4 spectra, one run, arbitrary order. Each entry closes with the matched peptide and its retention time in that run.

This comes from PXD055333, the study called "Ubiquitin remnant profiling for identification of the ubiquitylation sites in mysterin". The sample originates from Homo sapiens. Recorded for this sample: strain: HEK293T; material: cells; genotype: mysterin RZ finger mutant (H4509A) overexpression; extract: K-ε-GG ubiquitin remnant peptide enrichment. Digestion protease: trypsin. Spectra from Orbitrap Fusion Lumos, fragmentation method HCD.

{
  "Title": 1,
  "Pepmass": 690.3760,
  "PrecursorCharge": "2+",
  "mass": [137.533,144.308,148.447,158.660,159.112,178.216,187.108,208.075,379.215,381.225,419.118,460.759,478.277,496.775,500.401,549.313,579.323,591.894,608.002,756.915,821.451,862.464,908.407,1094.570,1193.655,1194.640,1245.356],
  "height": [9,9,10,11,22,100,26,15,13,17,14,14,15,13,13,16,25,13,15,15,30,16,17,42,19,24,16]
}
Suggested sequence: SVVSWK(+114.04)TGVFR - 99%
Peak labels: a2 at 159.112, b2 at 187.108, y4 at 478.277, y5 at 579.323, y6 at 821.451, y8 at 1094.570, y9 at 1193.655
RT: 62.1 min

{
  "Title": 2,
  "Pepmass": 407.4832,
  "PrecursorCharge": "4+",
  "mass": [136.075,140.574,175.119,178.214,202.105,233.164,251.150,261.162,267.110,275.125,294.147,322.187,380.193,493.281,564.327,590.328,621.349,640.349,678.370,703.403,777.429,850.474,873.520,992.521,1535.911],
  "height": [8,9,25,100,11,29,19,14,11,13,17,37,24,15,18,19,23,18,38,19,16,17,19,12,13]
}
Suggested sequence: FLLHEPIVNK(+114.04)FR - 99%
Peak labels: y1 at 175.119, a2 at 233.164, b2 at 261.162, y2 at 322.187, int. LHE at 380.193, int. LLHE at 493.281, y3 at 564.327, b5 at 640.349, y4 at 678.370, y5 at 777.429, b7 at 850.474
RT: 64.8 min

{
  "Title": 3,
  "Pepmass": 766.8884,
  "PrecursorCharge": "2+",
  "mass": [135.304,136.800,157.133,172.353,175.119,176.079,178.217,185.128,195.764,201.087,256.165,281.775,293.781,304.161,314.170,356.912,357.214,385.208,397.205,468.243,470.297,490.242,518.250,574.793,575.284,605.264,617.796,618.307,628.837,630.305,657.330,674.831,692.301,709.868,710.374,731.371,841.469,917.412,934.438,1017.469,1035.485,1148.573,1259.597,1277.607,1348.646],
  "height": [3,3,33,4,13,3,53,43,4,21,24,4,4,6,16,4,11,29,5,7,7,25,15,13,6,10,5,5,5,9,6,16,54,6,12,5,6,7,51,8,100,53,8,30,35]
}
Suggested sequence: ALAELTK(+114.04)SDWER - 99%
Peak labels: a2 at 157.133, y1 at 175.119, b2 at 185.128, int. AE at 201.087, b3 at 256.165, y2 at 304.161, int. LAE at 314.170, a4 at 357.214, b4 at 385.208, y3 at 490.242, y7 2+ at 518.250, y8 2+ at 574.793, y4 at 605.264, y9-H2O 2+ at 630.305, y10 2+ at 674.831, y5 at 692.301, y11 2+ at 731.371, b7 at 841.469, y6-NH3 at 917.412, y6 at 934.438, y7-H2O at 1017.469, y7 at 1035.485, y8 at 1148.573, y9-H2O at 1259.597, y9 at 1277.607, y10 at 1348.646
RT: 58.9 min

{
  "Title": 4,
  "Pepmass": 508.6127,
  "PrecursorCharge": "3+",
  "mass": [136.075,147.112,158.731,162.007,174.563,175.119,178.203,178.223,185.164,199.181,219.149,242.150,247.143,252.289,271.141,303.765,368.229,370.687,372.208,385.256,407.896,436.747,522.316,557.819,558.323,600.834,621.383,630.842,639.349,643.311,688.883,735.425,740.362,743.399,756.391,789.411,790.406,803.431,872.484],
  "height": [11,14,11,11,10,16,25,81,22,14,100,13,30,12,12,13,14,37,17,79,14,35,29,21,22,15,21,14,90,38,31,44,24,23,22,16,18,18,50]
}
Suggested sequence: FVYK(+114.04)HNVHPLR - 99%
Peak labels: imm. Y at 136.075, y1 at 175.119, a2 at 219.149, b2 at 247.143, y3-NH3 at 368.229, y3 at 385.256, y7 2+ at 436.747, y4 at 522.316, y8 2+ at 557.819, y8 2+ isotope at 558.323, y5 at 621.383, y9-NH3 2+ at 630.842, y9 2+ at 639.349, y10 2+ at 688.883, y6 at 735.425, b5 at 789.411, y7 at 872.484
RT: 39.6 min